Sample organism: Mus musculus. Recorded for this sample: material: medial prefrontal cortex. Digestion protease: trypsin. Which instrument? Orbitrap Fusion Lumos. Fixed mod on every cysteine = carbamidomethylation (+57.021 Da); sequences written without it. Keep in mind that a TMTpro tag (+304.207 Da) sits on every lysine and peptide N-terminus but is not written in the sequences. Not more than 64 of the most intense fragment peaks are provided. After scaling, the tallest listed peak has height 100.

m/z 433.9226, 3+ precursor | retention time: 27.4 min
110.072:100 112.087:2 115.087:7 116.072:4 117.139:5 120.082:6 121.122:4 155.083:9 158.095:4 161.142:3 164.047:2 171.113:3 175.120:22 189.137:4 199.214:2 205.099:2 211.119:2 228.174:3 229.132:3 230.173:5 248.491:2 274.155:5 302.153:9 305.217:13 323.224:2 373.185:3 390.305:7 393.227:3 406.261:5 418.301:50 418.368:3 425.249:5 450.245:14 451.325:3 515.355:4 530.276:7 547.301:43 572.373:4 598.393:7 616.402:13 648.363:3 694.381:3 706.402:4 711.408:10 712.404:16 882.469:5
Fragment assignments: imm(H) (110.07) | imm(R-17) (112.09) | imm(F) (120.08) | internal PG (155.08) | y1-17 (158.10) | y1 (175.12) | internal GF (205.10) | y2-17 (229.13) | y5^2 (274.16) | internal PGF (302.15) | whole tag (305.22) | a1 (390.31) | y3 (393.23) | b1 (418.30) | y4 (450.25) | b2 (515.36) | y5-17 (530.28) | y5 (547.30) | b3-18 (598.39) | b3 (616.40) | y8 (882.47)
Peptide matches: {"LPTHPGFAR": 0.99}
Modified residues: only the fixed ones
Chemical formula: C54[13C]7H95N15[15N]2O14
Monoisotopic mass: 1298.7420 Da
Share of listed intensity explained: 75%
Cleavages seen: 7 of 8
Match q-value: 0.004
Source protein: 480-kDa ankyrinG (Ank3, W6PPR4)